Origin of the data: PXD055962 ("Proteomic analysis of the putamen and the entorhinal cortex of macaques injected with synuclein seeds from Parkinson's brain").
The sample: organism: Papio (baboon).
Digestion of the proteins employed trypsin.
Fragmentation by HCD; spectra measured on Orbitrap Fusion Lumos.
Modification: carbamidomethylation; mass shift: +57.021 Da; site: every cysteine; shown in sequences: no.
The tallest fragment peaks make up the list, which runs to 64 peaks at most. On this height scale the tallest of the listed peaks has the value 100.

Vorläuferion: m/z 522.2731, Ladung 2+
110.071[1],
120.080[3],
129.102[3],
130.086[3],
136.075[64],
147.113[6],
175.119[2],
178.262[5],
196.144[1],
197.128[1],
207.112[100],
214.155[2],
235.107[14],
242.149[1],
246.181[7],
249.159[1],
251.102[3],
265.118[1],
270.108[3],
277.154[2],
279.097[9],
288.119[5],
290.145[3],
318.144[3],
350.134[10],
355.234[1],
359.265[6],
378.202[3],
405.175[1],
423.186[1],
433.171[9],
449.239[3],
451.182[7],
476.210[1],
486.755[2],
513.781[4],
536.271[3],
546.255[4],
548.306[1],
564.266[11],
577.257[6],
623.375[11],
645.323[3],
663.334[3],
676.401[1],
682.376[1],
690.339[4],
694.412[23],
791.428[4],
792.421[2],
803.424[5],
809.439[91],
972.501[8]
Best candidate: AYDATYLVK (99%)
Mods: none
Molecular formula: C49H74N10O15
Mass error: -1.8 ppm
Share of listed intensity explained: 83%
Bond coverage: 7 of 8
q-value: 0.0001
Fragment matches:
110.071[1] <n/a>,
120.080[3] <n/a>,
129.102[3] <y1-18>,
130.086[3] <y1-17>,
136.075[64] <Y immonium>,
147.113[6] <y1>,
175.119[2] <n/a>,
178.262[5] <n/a>,
196.144[1] <n/a>,
197.128[1] <n/a>,
207.112[100] <a2>,
214.155[2] <n/a>,
235.107[14] <b2>,
242.149[1] <n/a>,
246.181[7] <y2>,
249.159[1] <int YL-28>,
251.102[3] <int YD-28>,
265.118[1] <int TY>,
270.108[3] <int DAT-18>,
277.154[2] <int YL>,
279.097[9] <int YD>,
288.119[5] <int DAT>,
290.145[3] <n/a>,
318.144[3] <n/a>,
350.134[10] <b3>,
355.234[1] <n/a>,
359.265[6] <y3>,
378.202[3] <int TYL>,
405.175[1] <n/a>,
423.186[1] <n/a>,
433.171[9] <n/a>,
449.239[3] <int ATYL>,
451.182[7] <int YDAT>,
476.210[1] <n/a>,
486.755[2] <y8(2+)>,
513.781[4] <n/a>,
536.271[3] <n/a>,
546.255[4] <n/a>,
548.306[1] <n/a>,
564.266[11] <n/a>,
577.257[6] <n/a>,
623.375[11] <y5>,
645.323[3] <n/a>,
663.334[3] <n/a>,
676.401[1] <y6-18>,
682.376[1] <n/a>,
690.339[4] <n/a>,
694.412[23] <y6>,
791.428[4] <y7-18>,
792.421[2] <n/a>,
803.424[5] <n/a>,
809.439[91] <y7>,
972.501[8] <y8>
Another precursor seems to contribute: QLLLTADDR/2 at m/z 522.79, with y1 175.119, b2 242.149, y2 290.145, b3 355.234, y3 405.175, y4 476.210, y5 577.257, y6 690.339, y7 803.424